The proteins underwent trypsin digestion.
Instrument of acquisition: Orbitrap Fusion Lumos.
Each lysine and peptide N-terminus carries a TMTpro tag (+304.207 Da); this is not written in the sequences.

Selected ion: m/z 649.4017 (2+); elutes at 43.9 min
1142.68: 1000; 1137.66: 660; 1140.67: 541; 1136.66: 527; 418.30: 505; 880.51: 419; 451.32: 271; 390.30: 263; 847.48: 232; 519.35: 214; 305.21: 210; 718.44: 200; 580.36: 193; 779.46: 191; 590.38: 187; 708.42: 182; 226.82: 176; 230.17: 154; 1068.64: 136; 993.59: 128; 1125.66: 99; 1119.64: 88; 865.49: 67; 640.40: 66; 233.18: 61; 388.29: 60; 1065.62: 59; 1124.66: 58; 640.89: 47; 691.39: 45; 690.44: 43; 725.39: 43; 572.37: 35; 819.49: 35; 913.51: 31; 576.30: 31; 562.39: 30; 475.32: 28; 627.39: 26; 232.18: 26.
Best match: LTAAGEK
Posterior probability: 98%
Calculated monoisotopic mass: 1296.7898 Da
Error: -0.8 ppm
Cleavages seen: 5 of 6
Precursor neutral mass: 1296.789 Da
Marked peaks:
b1 418.30
y6 880.51
y1 451.32
a1 390.30
b6 847.48
b2 519.35
intact tag 305.21
b5 718.44
y2 580.36
y5 779.46
b3 590.38
y4 708.42
prec-H2O 2+ 640.40
prec-NH3 2+ 640.89
y4-NH3 691.39
b3-H2O 572.37
a6 819.49
a3 562.39